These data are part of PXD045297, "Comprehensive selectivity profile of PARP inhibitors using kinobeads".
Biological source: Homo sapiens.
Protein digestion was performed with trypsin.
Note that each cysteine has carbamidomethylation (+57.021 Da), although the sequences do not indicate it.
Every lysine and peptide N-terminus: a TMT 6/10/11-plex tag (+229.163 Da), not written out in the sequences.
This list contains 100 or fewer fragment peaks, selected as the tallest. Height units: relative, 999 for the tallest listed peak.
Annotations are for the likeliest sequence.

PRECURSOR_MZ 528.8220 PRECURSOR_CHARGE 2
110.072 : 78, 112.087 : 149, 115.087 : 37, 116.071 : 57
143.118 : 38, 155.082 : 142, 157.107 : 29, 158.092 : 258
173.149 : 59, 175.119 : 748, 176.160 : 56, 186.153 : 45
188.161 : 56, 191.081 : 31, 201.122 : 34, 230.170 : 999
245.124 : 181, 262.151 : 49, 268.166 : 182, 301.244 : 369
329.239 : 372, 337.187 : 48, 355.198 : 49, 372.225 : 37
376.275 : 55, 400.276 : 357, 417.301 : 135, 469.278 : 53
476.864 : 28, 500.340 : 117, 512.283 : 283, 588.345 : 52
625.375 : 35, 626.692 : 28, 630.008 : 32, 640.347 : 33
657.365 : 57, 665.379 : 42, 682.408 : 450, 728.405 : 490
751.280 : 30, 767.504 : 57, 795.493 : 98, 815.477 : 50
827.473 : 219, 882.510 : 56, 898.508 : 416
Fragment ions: y1 175.119, y2 262.151, y6 657.365, y7 728.405, b1 329.239, b2 400.276, b5 682.408, b6 795.493, y1-H2O 157.107, y1-NH3 158.092, y2-NH3 245.124, y5-NH3 512.283, y6-NH3 640.347, b5-NH3 665.379, a1 301.244, a3 500.340, PG internal 155.082, LS internal 201.122, PGL internal 268.166, PGLS internal 355.198, immonium R-NH3 112.087, cleaved tag 230.170
What it could be: {"VAQPGLSR": "firm, 98%"}
Elemental formula: C43[13C]4H82N13[15N]O13; Mass error: +0.4 ppm; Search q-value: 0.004; Organism: Homo sapiens; Measured neutral mass: 1055.629 Da; Cleavage: one end was not made by the enzyme; Residues whose order the peaks leave open: Q3-G5